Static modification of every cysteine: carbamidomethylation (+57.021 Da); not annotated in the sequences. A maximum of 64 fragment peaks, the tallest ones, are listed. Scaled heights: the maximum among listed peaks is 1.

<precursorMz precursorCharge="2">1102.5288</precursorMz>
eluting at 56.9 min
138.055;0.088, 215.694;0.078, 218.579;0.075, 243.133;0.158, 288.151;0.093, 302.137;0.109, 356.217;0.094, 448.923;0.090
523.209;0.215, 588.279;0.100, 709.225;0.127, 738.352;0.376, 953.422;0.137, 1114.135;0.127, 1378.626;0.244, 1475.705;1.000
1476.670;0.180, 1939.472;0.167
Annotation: 523.209 (y4), 953.422 (y8), 1378.626 (y12), 1475.705 (y13), 738.352 (y13++), 243.133 (b2), 356.217 (b3)
Proposed peptides:
1) EILMNQPPTQVTTLDCGMR [highly likely]
Precursor mass error: -0.2 ppm | Bond coverage: 6 of 18 | Precursor neutral mass: 2203.043 Da

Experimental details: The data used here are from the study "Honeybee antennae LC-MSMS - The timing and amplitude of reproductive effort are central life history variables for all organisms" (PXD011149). Biological source: Apis mellifera. Protein digestion was performed with trypsin. Acquisition instrument: Q Exactive.